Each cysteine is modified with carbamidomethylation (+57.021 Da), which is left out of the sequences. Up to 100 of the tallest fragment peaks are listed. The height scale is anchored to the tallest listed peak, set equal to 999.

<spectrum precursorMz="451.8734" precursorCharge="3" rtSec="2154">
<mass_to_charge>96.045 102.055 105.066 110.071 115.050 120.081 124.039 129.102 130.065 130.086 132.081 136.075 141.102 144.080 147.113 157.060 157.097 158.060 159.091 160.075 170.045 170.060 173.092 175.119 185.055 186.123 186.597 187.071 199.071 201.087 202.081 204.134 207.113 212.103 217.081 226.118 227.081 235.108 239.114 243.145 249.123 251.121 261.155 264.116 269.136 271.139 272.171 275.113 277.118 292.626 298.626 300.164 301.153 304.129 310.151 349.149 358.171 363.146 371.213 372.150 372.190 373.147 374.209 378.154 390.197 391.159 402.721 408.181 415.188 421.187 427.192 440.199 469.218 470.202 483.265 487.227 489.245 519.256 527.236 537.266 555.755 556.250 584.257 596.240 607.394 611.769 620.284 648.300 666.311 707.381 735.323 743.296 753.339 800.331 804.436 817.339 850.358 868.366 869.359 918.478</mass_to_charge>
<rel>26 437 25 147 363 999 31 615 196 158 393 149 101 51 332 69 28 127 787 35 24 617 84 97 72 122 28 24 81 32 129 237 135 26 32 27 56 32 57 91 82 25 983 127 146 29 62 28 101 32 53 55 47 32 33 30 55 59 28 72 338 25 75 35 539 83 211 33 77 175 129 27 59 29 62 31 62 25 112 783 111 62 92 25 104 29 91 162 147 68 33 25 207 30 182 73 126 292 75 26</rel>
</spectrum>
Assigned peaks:
- 102.055: E immonium
- 115.050: internal GG
- 120.081: F immonium
- 129.102: y1-H2O+
- 130.086: y1-NH3+
- 147.113: y1+
- 159.091: W immonium
- 186.123: y2-H2O+
- 186.597: y4-H2O++
- 187.071: internal EG
- 199.071: internal SE-H2O
- 204.134: y2+
- 217.081: internal SE
- 243.145: y3-H2O+
- 249.123: internal EF-CO
- 261.155: y3+
- 269.136: y5++
- 272.171: internal GK(+114.04)-CO
- 277.118: internal EF
- 292.626: b4-NH3++
- 300.164: internal GK(+114.04)
- 358.171: internal K(+114.04)D
- 372.190: y4-H2O+
- 390.197: y4+
- 391.159: internal FEGG
- 469.218: b3-NH3+
- 519.256: y5-H2O+
- 537.266: y5+
- 555.755: y9++
- 648.300: y6-H2O+
- 666.311: y6+
- 735.323: y7-H2O+
- 753.339: y7+
- 817.339: b6+
- 850.358: y8-H2O+
- 868.366: y8+
Candidate: WGK(+114.04)DSEFEGGK
Assignment confidence: high
PTMs: a diglycine remnant of ubiquitin on K3
Molecular formula: C59H84N16O21
Explained intensity: 63%
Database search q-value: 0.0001
Order not fixed by the main ion series: W1-G2

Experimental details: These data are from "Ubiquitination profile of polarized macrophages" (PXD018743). The sample comes from Mus musculus. Conditions of this sample: material: macrophages; treatment: lipopolysaccharide; extract: K-ε-GG ubiquitin remnant peptide enrichment. The protease used was trypsin. Acquired on Q Exactive with HCD.